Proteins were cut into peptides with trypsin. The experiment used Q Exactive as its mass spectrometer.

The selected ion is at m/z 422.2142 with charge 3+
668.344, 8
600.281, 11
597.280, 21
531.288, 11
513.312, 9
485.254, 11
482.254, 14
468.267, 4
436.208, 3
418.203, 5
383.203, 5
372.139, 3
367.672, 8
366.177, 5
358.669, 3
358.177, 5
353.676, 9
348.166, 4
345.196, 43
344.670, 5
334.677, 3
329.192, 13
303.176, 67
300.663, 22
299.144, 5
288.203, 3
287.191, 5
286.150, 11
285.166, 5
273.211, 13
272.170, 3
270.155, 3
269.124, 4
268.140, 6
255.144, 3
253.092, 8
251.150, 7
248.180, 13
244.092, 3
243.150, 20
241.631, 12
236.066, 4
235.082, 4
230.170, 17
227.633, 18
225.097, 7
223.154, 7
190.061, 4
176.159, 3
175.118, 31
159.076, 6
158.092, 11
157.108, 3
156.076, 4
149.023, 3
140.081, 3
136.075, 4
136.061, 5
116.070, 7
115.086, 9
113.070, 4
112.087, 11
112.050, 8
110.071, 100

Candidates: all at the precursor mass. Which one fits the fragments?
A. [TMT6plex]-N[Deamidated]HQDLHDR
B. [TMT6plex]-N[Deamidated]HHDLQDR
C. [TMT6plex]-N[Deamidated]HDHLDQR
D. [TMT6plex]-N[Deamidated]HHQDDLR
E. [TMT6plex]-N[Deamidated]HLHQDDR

Candidate C. Matched b and y fragment ions: 4 for A, 7 for B, 12 for C, 5 for D and 4 for E.

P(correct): 99%
Explained peaks: 110.071 -> immonium H; 112.087 -> immonium R-NH3; 157.108 -> y1-H2O; 158.092 -> y1-NH3; 175.118 -> y1; 223.154 -> HL-CO internal; 225.097 -> HD-CO internal; 230.170 -> whole tag; 241.631 -> b2++; 244.092 -> DQ internal; 251.150 -> HL internal; 253.092 -> HD internal; 285.166 -> y2-H2O; 286.150 -> y2-NH3; 299.144 -> b3++; 303.176 -> y2; 334.677 -> y5++; 345.196 -> b1; 358.669 -> b4-H2O++; 366.177 -> DHL internal; 367.672 -> b4++; 418.203 -> y3; 482.254 -> b2; 531.288 -> y4; 597.280 -> b3; 668.344 -> y5